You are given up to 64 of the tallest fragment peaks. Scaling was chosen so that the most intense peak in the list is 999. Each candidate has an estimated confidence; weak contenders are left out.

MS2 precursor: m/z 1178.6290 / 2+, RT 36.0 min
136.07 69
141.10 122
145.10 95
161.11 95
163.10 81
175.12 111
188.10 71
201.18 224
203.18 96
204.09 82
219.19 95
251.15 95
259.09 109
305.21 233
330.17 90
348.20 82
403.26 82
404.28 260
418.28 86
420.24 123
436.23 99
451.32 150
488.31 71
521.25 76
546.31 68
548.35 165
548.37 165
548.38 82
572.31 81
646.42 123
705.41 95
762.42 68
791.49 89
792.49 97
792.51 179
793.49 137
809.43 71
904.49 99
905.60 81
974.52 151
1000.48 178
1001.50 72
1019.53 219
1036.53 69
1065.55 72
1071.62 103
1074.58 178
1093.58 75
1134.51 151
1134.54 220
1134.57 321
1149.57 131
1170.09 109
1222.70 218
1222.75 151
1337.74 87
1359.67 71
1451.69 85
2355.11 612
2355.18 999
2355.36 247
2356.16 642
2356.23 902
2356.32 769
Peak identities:
404.28	b1
305.21	cleaved tag
1134.54	b7
1019.53	b6
1222.70	y8
548.37	y2
451.32	y1
904.49	b5
792.49	y4
1337.74	y9
1451.69	b10
1001.50	b6-H2O
136.07	imm. Y
Best match: (+304.21)-VLEEEDDPGYLPFPK(+304.21) (99%)
Chemical formula: C95[13C]14H166N22[15N]2O33 | Mass error: -1.1 ppm | Share of listed intensity explained: 18% | Cleavages seen: 8 of 14 | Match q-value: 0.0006 | Measured neutral mass: 2355.243 Da

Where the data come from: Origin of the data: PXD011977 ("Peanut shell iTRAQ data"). The sample was prepared from Arachis hypogaea. Proteomic identification and quantitation of peanut shells under different treatment conditions. Samples were iTRAQ-labelled, pooled into two multiplexed sets, and each set was separated into high-pH reversed-phase fractions analysed by LC-MS/MS. Sample conditions: run type: fraction series; material: shell; extract: high-pH reversed-phase peptide fraction; itraq channels: mixed treatment conditions. Digestion: trypsin. Recorded on TripleTOF 5600.